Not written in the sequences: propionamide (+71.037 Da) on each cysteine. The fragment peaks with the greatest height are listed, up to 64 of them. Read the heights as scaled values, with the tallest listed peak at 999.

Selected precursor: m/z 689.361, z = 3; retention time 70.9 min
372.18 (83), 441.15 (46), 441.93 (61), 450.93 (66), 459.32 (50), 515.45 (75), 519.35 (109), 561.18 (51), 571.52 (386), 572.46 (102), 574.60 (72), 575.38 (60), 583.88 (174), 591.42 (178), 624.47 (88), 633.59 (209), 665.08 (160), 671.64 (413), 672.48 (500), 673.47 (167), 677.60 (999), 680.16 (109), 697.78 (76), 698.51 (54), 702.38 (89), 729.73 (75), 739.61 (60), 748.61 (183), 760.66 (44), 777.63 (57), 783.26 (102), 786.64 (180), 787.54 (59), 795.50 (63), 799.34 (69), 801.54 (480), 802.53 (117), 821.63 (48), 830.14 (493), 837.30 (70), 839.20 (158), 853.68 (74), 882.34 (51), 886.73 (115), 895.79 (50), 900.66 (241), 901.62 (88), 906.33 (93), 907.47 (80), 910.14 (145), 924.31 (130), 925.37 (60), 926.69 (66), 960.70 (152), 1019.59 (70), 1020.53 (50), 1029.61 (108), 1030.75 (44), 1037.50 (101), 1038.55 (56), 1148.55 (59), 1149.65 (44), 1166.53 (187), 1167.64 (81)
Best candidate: EFLSNEGFIEVETPILTK (confidence 0.99)
Mods: none; Calculated mass: 2065.0619 Da; Backbone bonds with an ion: 12 of 17
Assignments:
mz,ion
372.18,b3-H2O
450.93,y8(2+)
459.32,b4-H2O
515.45,y9(2+)
519.35,b9(2+)
571.52,y5
572.46,y5 iso1
583.88,b10(2+)
591.42,b5
624.47,b11-H2O(2+)
633.59,b11(2+)
665.08,y12-H2O(2+)
672.48,y6
673.47,y6 iso1
702.38,b6-H2O
748.61,b13(2+)
786.64,y14-H2O(2+)
795.50,y14(2+)
801.54,y7
802.53,y7 iso1
830.14,y15-H2O(2+)
839.20,y15(2+)
853.68,b15(2+)
886.73,y16-H2O(2+)
895.79,y16(2+)
900.66,y8
901.62,y8 iso1
906.33,b8-H2O
910.14,b16(2+)
924.31,b8
925.37,b8 iso1
1019.59,b9-H2O
1029.61,y9
1030.75,y9 iso1
1037.50,b9
1038.55,b9 iso1
1148.55,b10-H2O
1149.65,b10-H2O iso1
1166.53,b10
1167.64,b10 iso1

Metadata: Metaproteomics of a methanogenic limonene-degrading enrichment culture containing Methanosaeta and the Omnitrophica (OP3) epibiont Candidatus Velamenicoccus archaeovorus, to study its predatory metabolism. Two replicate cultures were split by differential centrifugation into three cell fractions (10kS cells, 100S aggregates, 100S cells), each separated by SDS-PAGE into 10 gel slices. Recorded for this sample: run type: fraction series; organism: Methanosaeta and Candidatus Velamenicoccus archaeovorus (enrichment culture); material: cells; medium: methanogenic medium with limonene as carbon source; extract: 10 000 S pellet (10kS cells); fraction: gel slice 02. Proteolytic enzyme: trypsin. The peptide ions were fragmented by CID; the mass spectrometer was LTQ Orbitrap Velos. Fragments were measured at unit resolution, so match them within 0.5 m/z.